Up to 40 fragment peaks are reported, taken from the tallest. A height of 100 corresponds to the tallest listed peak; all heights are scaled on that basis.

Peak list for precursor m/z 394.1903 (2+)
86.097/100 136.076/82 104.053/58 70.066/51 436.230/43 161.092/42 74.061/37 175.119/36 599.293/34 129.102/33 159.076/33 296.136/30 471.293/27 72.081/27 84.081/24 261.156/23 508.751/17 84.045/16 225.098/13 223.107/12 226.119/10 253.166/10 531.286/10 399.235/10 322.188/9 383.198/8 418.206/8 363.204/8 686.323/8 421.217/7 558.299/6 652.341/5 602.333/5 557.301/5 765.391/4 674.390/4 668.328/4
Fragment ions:
175.119,y1 +R
322.188,y2 +F
436.230,y4 +GG
599.293,y5 +Y
686.323,y6 +S
74.061,a1
161.092,a2
136.076,Y immonium
Assignment: TSYGGFR, probability 0.99
Formula: C35H50N10O11; Calculated monoisotopic mass: 786.3661 Da; Matched intensity: 34%; Backbone bonds with an ion: 5 of 6; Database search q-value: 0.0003; Order not shown by the fragments: none

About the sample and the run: The sample analysed here came from Mus musculus. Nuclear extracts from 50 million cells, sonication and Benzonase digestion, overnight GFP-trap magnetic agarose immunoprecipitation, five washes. Experimental condition: material: nuclear extract; extract: GFP-trap immunoprecipitate. Digestion enzyme: trypsin. Spectra were recorded on Q Exactive HF-X using HCD fragmentation.